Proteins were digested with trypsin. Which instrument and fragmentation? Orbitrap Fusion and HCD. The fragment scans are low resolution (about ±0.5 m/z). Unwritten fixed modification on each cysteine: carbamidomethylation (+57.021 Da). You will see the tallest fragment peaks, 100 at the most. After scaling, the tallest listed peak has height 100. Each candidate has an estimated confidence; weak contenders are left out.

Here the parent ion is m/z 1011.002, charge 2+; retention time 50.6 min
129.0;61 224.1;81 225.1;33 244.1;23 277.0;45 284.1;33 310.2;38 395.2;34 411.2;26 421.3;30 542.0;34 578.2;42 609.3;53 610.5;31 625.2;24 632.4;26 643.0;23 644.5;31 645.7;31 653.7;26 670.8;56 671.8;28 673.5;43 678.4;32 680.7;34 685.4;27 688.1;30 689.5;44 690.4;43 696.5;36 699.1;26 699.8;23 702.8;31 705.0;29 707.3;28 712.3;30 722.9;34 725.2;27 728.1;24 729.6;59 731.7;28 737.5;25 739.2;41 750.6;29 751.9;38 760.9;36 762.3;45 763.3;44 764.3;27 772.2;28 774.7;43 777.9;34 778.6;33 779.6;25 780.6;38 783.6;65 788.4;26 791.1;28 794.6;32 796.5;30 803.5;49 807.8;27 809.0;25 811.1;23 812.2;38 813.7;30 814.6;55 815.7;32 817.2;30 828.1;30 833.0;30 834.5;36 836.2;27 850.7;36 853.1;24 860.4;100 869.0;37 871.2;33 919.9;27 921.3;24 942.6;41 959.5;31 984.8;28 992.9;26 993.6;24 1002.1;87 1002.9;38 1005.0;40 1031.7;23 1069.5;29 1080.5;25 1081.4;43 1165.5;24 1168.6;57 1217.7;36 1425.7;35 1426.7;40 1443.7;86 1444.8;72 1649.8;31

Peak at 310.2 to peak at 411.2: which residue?
gap=101.0; residue=threonine (T); residue mass=101.0

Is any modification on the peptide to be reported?
No, nothing to report.

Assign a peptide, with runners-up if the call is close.
ISTFEPEHQVNLNTTYK
ID confidence: 99%

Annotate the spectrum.
310.2 [y2], 411.2 [y3], 739.2 [y6], 1080.5 [y9], 1217.7 [y10], 1443.7 [y12], 860.4 [y14(2+)], 578.2 [b5], 1069.5 [b9], 1168.6 [b10], 129.0 [y1-H2O], 284.1 [b3-H2O], 421.3 [a4], 1002.1 [prec-H2O(2+)], 1444.8 [y12+i]